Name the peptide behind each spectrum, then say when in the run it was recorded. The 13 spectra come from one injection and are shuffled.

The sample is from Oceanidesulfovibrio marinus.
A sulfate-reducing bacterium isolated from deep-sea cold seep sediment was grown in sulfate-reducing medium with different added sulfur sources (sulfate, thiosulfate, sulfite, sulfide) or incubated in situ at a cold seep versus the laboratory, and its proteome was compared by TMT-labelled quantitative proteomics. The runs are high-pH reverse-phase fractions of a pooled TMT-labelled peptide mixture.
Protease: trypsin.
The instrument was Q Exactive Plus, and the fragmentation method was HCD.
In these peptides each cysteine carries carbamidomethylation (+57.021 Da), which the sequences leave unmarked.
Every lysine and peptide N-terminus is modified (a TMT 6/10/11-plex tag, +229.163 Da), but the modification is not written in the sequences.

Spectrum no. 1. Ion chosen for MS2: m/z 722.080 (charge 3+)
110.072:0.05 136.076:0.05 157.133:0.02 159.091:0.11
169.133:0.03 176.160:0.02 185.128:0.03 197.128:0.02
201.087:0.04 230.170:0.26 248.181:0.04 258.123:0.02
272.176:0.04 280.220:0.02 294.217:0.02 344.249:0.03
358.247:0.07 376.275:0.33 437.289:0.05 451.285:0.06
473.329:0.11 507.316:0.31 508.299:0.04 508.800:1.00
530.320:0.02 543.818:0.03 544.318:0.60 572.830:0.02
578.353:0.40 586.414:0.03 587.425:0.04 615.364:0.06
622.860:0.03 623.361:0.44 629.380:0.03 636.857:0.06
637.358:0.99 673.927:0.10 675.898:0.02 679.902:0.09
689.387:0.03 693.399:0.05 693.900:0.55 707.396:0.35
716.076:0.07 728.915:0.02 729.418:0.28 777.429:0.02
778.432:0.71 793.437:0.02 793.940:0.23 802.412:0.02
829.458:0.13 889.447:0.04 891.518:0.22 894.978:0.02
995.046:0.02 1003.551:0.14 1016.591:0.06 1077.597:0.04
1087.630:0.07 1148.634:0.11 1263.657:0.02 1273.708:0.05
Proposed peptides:
  KQWDAWIAEAMK 0.99
Peak annotations: int IA-CO (157.133), immonium W (159.091), int IA (185.128), int AE (201.087), whole tag (230.170), int AW (258.123), b1(2+) (294.217), b2(2+) (358.247), y1 (376.275), b3(2+) (451.285), y2 (507.316), b4(2+) (508.800), b5(2+) (544.318), y3 (578.353), b1 (587.425), b6(2+) (637.358), y4-H2O (689.387), b7(2+) (693.900), y4 (707.396), parent-H2O(3+) (716.076), b8(2+) (729.418), y5 (778.432), b9(2+) (793.940), b10(2+) (829.458), y6 (891.518), b11(2+) (894.978), b4 (1016.591), y7 (1077.597), b5 (1087.630), y8 (1148.634), y9 (1263.657), b6 (1273.708)
Retention time: 50.1 min

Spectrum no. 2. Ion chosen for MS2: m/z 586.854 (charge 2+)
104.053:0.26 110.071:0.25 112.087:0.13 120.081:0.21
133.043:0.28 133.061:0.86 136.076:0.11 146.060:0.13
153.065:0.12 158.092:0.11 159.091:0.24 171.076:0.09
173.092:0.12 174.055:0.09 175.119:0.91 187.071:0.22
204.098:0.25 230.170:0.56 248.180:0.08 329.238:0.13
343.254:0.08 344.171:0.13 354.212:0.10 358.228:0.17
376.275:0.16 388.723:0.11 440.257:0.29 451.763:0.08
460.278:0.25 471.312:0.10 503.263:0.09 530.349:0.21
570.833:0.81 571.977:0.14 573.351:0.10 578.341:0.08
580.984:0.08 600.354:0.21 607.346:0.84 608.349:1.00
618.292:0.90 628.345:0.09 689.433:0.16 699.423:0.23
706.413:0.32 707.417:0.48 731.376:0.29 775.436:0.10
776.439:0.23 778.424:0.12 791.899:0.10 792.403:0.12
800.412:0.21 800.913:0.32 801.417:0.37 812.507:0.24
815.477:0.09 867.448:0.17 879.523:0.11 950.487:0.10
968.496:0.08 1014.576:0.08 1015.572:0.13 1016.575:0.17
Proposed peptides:
  QIEVLWR 0.99
Peak annotations: immonium R-NH3 (112.087), y1-NH3 (158.092), immonium W (159.091), y1 (175.119), whole tag (230.170), y2-NH3 (344.171), b1 (358.228), b2 (471.312), y4 (573.351), parent-NH3(2+) (578.341), b3 (600.354), b4 (699.423), b5 (812.507), y6 (815.477)
Retention time: 41.1 min

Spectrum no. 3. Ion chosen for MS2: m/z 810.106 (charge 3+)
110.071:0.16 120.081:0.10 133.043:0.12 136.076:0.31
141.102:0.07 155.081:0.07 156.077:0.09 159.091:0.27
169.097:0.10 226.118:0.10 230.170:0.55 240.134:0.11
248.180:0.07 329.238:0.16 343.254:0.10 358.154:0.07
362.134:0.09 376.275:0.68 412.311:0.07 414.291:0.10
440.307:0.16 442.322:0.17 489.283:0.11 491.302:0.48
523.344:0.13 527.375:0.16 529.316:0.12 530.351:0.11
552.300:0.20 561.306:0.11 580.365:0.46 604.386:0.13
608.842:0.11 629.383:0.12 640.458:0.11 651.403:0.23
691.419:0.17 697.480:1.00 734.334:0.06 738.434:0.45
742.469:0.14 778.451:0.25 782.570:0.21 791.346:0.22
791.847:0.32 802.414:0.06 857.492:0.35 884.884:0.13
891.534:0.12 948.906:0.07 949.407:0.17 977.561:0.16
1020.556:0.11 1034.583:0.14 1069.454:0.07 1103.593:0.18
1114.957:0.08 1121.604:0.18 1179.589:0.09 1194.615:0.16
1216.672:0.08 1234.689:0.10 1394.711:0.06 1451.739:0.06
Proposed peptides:
  LGASALDYTICGPAASAGFK 0.98
Peak annotations: immonium F (120.081), immonium C(cam) (133.043), immonium Y (136.076), int GPA (226.118), whole tag (230.170), int PAA (240.134), b1 (343.254), y1 (376.275), y8(2+) (489.283), y2 (523.344), y3 (580.365), b5 (629.383), y4 (651.403), y5 (738.434), b6 (742.469), b7 (857.492), y8 (977.561), b8 (1020.556), y9 (1034.583), b9-H2O (1103.593), b9 (1121.604), y10 (1194.615), b10-H2O (1216.672), b10 (1234.689), b11 (1394.711), b12 (1451.739)
Retention time: 50.1 min

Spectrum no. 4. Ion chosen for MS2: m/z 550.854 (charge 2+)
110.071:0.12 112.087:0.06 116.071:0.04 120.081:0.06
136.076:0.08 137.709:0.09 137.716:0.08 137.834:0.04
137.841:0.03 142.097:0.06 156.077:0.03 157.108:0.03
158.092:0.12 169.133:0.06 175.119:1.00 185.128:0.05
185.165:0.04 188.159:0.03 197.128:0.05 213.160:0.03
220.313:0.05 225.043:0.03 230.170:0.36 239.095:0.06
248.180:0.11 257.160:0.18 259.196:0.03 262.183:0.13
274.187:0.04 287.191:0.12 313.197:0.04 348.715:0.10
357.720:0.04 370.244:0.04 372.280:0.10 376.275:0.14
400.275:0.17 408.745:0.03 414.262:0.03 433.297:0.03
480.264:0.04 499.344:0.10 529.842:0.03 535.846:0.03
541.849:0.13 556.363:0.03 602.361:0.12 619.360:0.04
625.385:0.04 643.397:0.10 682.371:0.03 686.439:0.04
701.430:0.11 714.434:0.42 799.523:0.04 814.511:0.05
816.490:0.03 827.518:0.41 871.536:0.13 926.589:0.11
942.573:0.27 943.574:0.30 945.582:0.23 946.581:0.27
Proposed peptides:
  GLVGSALVR 0.99
Peak annotations: immonium R-NH3 (112.087), y1-H2O (157.108), y1-NH3 (158.092), y1 (175.119), int AL (185.128), int LV-CO (185.165), int LV (213.160), whole tag (230.170), y2-NH3 (257.160), a1 (259.196), y2 (274.187), b1 (287.191), y3-NH3 (370.244), a2 (372.280), b2 (400.275), b3 (499.344), parent-H2O(2+) (541.849), b4 (556.363), y6 (602.361), b5-H2O (625.385), b5 (643.397), a6 (686.439), y7 (701.430), b6 (714.434), a7 (799.523), y8 (814.511), b7 (827.518), b8 (926.589)
Retention time: 32.4 min

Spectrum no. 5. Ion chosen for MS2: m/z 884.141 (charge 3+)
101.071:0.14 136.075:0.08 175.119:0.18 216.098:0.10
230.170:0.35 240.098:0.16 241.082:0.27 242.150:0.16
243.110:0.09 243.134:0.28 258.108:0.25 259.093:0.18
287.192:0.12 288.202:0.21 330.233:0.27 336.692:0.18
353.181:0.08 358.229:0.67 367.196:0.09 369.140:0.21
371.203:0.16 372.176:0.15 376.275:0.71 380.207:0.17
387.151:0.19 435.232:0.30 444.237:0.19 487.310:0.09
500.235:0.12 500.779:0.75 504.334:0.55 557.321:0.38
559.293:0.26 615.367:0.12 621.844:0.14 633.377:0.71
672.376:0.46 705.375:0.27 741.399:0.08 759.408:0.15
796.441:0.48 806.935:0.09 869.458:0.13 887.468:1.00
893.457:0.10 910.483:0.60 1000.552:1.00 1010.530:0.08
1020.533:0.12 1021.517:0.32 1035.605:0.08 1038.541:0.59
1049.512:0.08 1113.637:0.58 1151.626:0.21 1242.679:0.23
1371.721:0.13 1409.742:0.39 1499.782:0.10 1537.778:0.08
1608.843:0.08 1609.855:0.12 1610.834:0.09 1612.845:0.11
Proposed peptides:
  AEEISQIIEEQIQNYEQK 0.99
Peak annotations: immonium Q (101.071), immonium Y (136.075), int SQ (216.098), whole tag (230.170), int EQ-H2O (240.098), int EE-H2O (241.082), int QI (242.150), int QN (243.110), int EI (243.134), int EQ (258.108), int EE (259.093), int EEQ-H2O (369.140), int EEI (372.176), y1 (376.275), int EEQ (387.151), y2-NH3 (487.310), int IEEQ (500.235), y2 (504.334), b3 (559.293), y3-H2O (615.367), y3 (633.377), b4 (672.376), b5-H2O (741.399), b5 (759.408), y4 (796.441), b6-H2O (869.458), b6 (887.468), y5-NH3 (893.457), y5 (910.483), b7 (1000.552), y6-H2O (1020.533), y6-NH3 (1021.517), y6 (1038.541), b8 (1113.637), y7 (1151.626), b9 (1242.679), b10 (1371.721), b11 (1499.782), y10 (1537.778)
Retention time: 56.9 min

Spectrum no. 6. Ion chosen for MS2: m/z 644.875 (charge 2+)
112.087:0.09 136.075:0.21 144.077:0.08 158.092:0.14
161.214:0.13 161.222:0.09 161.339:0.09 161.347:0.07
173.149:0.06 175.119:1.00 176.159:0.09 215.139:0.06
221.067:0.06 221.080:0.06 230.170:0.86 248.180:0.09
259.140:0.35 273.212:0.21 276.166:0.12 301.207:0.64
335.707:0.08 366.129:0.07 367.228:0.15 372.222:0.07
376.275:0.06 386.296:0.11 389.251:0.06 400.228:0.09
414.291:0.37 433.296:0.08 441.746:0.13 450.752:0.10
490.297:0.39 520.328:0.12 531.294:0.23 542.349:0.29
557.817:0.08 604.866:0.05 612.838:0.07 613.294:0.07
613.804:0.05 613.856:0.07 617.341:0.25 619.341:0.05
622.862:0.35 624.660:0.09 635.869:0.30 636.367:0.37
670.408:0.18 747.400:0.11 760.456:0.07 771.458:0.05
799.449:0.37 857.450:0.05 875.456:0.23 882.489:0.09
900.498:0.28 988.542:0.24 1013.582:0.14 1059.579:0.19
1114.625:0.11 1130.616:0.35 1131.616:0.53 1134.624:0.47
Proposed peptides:
  AIQQETITR 0.99
Peak annotations: immonium R-NH3 (112.087), y1-NH3 (158.092), y1 (175.119), int TI (215.139), whole tag (230.170), y2-NH3 (259.140), a1 (273.212), y2 (276.166), b1 (301.207), y3-NH3 (372.222), a2 (386.296), y3 (389.251), b2 (414.291), y4 (490.297), b3 (542.349), y5 (619.341), parent-H2O(2+) (635.869), parent-NH3(2+) (636.367), b4 (670.408), y6 (747.400), a5 (771.458), b5 (799.449), y7-H2O (857.450), y7 (875.456), b6-H2O (882.489), b6 (900.498), y8 (988.542), b7 (1013.582), b8 (1114.625)
Retention time: 17.8 min

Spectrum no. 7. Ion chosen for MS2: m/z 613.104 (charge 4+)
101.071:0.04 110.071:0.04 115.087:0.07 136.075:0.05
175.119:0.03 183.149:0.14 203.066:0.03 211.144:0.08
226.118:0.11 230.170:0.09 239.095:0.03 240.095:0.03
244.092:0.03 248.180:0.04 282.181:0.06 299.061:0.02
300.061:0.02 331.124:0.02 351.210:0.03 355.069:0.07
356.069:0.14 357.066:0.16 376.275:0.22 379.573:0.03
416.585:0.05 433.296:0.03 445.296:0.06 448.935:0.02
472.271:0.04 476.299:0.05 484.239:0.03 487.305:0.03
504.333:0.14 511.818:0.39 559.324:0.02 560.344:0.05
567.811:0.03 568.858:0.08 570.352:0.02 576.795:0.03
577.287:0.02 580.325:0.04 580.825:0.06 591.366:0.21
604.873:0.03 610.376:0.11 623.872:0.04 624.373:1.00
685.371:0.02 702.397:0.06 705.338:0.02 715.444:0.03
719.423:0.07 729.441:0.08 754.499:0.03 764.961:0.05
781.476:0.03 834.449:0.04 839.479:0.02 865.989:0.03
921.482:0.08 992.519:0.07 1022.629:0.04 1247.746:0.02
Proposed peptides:
  LRPGQAVAPQPLASDQSQK 0.99
Peak annotations: immonium Q (101.071), int PL-CO (183.149), int SD (203.066), int PL (211.144), int PQ (226.118), whole tag (230.170), int DQ (244.092), int PLA (282.181), int SDQ (331.124), y4-H2O(2+) (351.210), y1 (376.275), b7(2+) (476.299), int PLASD (484.239), y2-NH3 (487.305), y2 (504.333), b8(2+) (511.818), b9(2+) (560.344), y3 (591.366), b10(2+) (624.373), y4-NH3 (702.397), y4 (719.423), b12(2+) (729.441), b13(2+) (764.961), y5 (834.449), b15(2+) (865.989), y6 (921.482), y7 (992.519), b8 (1022.629), b10 (1247.746)
Retention time: 27.6 min

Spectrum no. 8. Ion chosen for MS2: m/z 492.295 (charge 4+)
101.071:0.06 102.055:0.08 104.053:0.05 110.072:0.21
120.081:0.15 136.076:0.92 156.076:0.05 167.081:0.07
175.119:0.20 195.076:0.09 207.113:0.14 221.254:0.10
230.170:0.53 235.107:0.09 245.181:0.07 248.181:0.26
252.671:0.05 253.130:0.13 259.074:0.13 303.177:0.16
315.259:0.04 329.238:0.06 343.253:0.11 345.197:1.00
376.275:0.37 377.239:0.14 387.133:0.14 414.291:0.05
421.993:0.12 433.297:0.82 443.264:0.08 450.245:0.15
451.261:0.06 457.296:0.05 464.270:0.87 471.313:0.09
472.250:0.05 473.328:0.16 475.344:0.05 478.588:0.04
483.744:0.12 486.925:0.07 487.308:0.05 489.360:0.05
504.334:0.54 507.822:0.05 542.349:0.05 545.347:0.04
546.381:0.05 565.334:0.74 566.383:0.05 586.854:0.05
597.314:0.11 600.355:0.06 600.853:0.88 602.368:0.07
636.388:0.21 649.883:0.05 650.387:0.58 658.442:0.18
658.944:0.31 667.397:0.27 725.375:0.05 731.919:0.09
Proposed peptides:
  IAGADKDAVYAGK 0.99
Peak annotations: immonium Y (136.076), int YA-CO (207.113), whole tag (230.170), int YA (235.107), y3(2+) (252.671), a1 (315.259), b1 (343.253), y1 (376.275), b2 (414.291), y2 (433.297), b3 (471.313), y3-NH3 (487.308), y3 (504.334), b6(2+) (507.822), b4 (542.349), b7(2+) (565.334), b8(2+) (600.853), b9(2+) (650.387), y4 (667.397), b10(2+) (731.919)
Retention time: 28.8 min

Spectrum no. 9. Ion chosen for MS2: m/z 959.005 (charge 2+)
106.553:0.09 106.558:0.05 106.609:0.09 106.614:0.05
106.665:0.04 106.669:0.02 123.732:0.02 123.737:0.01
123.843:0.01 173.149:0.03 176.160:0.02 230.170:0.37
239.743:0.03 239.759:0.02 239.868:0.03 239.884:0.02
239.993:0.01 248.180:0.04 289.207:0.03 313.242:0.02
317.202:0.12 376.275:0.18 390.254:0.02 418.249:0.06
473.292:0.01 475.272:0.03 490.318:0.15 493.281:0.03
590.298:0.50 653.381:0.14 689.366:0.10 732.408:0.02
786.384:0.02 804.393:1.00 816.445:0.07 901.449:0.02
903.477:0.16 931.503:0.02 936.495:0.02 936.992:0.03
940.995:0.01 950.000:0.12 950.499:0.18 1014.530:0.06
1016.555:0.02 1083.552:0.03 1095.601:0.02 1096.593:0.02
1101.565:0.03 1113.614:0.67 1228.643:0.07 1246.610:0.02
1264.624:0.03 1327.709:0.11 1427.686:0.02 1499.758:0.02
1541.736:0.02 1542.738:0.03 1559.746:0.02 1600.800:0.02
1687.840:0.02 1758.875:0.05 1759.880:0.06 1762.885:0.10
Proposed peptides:
  STGDVDPISYYNK 0.99
Peak annotations: whole tag (230.170), a1 (289.207), b1 (317.202), y1 (376.275), a2 (390.254), b2 (418.249), y2-NH3 (473.292), b3 (475.272), y2 (490.318), b4 (590.298), y3 (653.381), b5 (689.366), b6-H2O (786.384), b6 (804.393), y4 (816.445), b7 (901.449), y5 (903.477), parent-H2O(2+) (950.000), parent-NH3(2+) (950.499), b8 (1014.530), y6 (1016.555), b9-H2O (1083.552), y7-H2O (1095.601), y7-NH3 (1096.593), b9 (1101.565), y7 (1113.614), y8 (1228.643), b10-H2O (1246.610), b10 (1264.624), y9 (1327.709), b11 (1427.686), y11 (1499.758), b12 (1541.736), b12+i (1542.738), y12 (1600.800)
Retention time: 34.1 min

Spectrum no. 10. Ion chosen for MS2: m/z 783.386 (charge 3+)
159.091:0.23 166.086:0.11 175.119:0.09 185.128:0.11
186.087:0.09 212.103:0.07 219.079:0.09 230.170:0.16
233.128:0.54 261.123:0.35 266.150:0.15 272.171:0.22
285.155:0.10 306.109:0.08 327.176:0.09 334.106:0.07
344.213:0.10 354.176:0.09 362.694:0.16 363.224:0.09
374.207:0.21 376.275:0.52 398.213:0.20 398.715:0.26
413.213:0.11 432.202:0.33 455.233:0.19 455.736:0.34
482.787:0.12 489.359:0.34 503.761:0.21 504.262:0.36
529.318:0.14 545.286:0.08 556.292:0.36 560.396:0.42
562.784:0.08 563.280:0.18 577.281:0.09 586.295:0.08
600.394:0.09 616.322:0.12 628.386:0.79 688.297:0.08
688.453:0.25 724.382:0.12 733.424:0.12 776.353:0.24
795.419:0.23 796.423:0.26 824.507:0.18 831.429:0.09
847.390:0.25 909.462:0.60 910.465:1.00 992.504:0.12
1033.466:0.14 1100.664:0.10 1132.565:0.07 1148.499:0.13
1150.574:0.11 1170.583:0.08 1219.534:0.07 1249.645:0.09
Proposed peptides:
  ELGVPVSAM(ox)ADWACAICPR 0.99
Peak annotations: immonium W (159.091), y1 (175.119), whole tag (230.170), y2 (272.171), int SAM(ox) (306.109), int M(ox)AD (334.106), y3 (432.202), b3 (529.318), y4 (545.286), a4 (600.394), y5 (616.322), b4 (628.386), y6 (776.353), b6 (824.507), y7 (847.390), y8 (1033.466), y9 (1148.499), y10 (1219.534)
Retention time: 48.6 min

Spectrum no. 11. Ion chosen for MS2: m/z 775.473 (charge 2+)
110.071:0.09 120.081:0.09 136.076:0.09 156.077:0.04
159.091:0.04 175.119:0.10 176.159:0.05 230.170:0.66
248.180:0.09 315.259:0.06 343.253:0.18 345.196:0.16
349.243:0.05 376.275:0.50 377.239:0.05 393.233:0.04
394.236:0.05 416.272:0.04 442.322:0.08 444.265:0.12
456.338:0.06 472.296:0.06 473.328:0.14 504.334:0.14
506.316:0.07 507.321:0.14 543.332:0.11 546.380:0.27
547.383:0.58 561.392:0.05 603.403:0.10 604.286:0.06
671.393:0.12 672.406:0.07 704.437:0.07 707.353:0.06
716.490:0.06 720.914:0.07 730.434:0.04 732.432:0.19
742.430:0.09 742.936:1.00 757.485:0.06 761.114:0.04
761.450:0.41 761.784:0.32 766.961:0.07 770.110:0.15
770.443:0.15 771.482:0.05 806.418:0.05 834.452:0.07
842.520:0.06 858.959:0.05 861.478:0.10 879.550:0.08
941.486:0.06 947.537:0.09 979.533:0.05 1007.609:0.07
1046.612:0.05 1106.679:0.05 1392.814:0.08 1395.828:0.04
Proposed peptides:
  DVVQYLVQK 0.99
Peak annotations: immonium Y (136.076), whole tag (230.170), b1 (345.196), y1 (376.275), a2 (416.272), b2 (444.265), y2 (504.334), b3 (543.332), y3 (603.403), b4 (671.393), y4 (716.490), parent-NH3(2+) (766.961), b5 (834.452), y5 (879.550), b6 (947.537), y6 (1007.609), b7 (1046.612), y7 (1106.679)
Retention time: 44.9 min

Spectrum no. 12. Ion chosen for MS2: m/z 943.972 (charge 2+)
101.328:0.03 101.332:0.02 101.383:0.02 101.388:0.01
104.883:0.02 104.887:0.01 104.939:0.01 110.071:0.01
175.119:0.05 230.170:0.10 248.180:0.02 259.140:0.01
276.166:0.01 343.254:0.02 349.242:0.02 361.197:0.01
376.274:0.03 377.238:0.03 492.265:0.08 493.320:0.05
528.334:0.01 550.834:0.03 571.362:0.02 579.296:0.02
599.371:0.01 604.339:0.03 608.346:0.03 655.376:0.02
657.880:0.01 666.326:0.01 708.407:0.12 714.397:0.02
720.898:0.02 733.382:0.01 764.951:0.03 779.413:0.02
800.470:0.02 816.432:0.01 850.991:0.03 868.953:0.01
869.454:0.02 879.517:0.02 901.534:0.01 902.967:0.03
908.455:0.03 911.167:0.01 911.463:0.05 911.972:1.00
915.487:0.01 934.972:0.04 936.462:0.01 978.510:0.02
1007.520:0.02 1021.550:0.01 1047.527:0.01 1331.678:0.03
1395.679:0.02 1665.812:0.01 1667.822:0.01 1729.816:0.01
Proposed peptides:
  FDSSLEVM(ox)ELAGSTR 0.99
Peak annotations: y1 (175.119), whole tag (230.170), y2-NH3 (259.140), y2 (276.166), a1 (349.242), b1 (377.238), b2 (492.265), b3 (579.296), y6 (604.339), b4 (666.326), y7 (733.382), b5 (779.413), b6 (908.455), parent-CH4SO(2+) (911.972), y9-CH4SO (915.487), parent-H2O(2+) (934.972), b7 (1007.520), y13-CH4SO (1331.678), y13 (1395.679)
Retention time: 40.6 min

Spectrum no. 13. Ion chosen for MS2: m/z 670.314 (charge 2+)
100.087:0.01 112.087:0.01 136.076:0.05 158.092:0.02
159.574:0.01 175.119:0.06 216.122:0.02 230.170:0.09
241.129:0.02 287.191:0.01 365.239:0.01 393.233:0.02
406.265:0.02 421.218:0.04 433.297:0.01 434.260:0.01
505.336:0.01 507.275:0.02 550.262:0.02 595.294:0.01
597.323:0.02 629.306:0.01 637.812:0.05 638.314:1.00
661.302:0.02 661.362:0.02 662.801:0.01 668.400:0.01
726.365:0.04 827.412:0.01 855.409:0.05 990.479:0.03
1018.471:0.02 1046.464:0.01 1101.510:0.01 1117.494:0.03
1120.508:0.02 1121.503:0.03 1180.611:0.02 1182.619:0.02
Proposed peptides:
  GFYEEYM(ox)R 0.99
Peak annotations: immonium R-NH3 (112.087), immonium Y (136.076), y1-NH3 (158.092), y1 (175.119), whole tag (230.170), b1 (287.191), a2 (406.265), y3-CH4SO (421.218), b2 (434.260), y4-CH4SO (550.262), b3 (597.323), parent-CH4SO(2+) (638.314), parent-H2O(2+) (661.302), b4 (726.365), a5 (827.412), b5 (855.409), a6 (990.479), b6 (1018.471), b7-CH4SO (1101.510)
Retention time: 24.5 min